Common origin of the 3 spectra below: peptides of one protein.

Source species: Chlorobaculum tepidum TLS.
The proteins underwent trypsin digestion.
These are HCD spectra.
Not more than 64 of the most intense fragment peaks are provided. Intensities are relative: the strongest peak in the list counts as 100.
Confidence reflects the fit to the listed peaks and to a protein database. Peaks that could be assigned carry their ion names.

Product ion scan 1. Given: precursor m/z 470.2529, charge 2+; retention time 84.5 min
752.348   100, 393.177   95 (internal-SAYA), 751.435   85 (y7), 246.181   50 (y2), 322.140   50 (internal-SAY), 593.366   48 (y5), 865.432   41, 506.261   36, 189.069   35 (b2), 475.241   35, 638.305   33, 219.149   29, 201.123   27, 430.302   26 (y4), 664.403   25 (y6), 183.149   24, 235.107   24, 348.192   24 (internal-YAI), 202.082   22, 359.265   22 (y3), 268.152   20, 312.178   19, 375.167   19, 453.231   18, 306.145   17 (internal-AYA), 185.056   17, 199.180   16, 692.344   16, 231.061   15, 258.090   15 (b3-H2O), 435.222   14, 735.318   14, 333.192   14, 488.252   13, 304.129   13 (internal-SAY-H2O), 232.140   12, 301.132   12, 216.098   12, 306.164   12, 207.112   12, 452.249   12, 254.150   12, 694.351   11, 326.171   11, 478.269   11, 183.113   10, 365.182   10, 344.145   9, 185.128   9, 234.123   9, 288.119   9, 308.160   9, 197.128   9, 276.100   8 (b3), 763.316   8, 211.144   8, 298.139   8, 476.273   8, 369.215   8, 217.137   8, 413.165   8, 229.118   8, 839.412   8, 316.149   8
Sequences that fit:
* GMSAYAIVK (confidence 99%)

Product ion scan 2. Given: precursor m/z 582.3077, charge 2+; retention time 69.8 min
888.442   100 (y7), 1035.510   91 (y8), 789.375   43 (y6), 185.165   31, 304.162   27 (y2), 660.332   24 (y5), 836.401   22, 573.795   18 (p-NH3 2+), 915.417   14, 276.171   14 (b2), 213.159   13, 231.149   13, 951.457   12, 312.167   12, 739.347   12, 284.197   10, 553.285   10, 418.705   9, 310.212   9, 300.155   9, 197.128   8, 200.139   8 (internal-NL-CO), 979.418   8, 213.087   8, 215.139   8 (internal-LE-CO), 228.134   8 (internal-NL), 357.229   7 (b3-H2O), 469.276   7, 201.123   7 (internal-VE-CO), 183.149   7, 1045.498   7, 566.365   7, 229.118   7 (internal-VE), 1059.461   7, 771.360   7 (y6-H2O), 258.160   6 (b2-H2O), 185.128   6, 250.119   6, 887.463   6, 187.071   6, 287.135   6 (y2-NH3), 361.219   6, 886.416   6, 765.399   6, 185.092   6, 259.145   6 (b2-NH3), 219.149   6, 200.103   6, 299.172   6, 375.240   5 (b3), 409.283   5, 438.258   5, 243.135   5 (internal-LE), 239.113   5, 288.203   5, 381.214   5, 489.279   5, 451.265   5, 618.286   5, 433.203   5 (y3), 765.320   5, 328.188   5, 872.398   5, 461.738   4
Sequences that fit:
* KFVENLEER (confidence 99%)

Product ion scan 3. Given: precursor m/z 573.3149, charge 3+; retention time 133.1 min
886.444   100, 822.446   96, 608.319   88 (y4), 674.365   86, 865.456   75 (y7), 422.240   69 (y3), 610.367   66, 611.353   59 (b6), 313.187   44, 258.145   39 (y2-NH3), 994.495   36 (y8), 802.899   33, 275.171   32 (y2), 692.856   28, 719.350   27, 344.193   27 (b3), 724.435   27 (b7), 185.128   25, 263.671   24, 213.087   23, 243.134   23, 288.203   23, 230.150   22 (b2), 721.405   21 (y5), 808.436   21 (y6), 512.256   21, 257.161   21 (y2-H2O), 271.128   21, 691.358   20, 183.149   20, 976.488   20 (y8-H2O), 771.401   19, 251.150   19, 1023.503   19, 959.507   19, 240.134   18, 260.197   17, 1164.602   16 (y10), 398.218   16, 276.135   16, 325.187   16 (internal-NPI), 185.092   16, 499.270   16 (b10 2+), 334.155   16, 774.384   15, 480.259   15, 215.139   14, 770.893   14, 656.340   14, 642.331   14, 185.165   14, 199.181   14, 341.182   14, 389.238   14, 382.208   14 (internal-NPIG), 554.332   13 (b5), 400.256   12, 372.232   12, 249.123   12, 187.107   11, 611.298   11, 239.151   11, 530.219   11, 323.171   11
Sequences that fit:
* TKNPIGIEGSIWFQK (confidence 99%)

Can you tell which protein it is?
Molybdenum transport protein ModE (modE, Q8KC82).

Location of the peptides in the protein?
TKNPIGIEGSIWFQK (4-18), KFVENLEER (105-113), GMSAYAIVK (180-188).

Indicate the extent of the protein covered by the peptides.
Coverage = 33/269 residues = 12%.